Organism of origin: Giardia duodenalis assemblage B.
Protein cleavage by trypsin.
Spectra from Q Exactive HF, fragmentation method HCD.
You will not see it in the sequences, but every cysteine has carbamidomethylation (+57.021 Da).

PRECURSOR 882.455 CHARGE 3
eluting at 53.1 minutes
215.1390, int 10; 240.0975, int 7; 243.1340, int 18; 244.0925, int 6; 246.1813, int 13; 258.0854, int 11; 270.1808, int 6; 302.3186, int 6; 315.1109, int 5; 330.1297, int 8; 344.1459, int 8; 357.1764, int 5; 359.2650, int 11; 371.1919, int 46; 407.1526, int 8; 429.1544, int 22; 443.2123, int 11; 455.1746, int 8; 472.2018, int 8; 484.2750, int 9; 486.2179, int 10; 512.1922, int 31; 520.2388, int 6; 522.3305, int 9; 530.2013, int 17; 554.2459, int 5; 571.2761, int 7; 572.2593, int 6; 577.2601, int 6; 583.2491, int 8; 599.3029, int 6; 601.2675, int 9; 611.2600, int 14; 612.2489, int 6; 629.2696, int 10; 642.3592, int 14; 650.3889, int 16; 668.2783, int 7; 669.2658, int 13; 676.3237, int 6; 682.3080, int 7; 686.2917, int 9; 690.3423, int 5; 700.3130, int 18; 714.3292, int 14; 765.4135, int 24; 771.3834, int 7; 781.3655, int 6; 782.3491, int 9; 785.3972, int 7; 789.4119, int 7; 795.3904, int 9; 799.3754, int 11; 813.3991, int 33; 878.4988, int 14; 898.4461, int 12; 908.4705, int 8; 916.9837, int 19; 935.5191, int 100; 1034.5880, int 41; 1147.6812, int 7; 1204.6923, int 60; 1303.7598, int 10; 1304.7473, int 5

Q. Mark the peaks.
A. 935.5191: y8, 1204.6923: y11, 371.1919: b3, 1034.5880: y9, 813.3991: b7, 765.4135: y6, 429.1544: internal PCGN, 916.9837: y17++, 243.1340: b2, 530.2013: internal PCGNT, 650.3889: y5, 714.3292: b6, 878.4988: y7, 246.1813: y2, 359.2650: y3, 443.2123: internal IDDV, 1303.7598: y12, 215.1390: a2, 629.2696: internal PCGNTV, 486.2179: internal EQID, 484.2750: b4, 795.3904: b7-H2O, 522.3305: y4, 407.1526: internal DQY, 330.1297: internal DDV, 472.2018: internal QIDD, 344.1459: internal IDD, 908.4705: y17-NH3++, 1147.6812: y10, 270.1808: internal VGL, 520.2388: internal IDQY, 244.0925: internal DQ, 599.3029: b5, 357.1764: internal QID, 315.1109: internal PCG

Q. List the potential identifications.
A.
1. IEQIDDVPCGNTVGLVGIDQYLVK: almost certain, 99%

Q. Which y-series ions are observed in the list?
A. y2, y3, y4, y5, y6, y7, y8, y9, y10, y11, y12 and y17.

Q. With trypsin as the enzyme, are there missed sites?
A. No site was missed.

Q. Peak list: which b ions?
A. b2, b3, b4, b5, b6 and b7.

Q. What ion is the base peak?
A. m/z: 935.5191 | Ion: y8 | Description: the last 8 residues (GIDQYLVK), charge 1+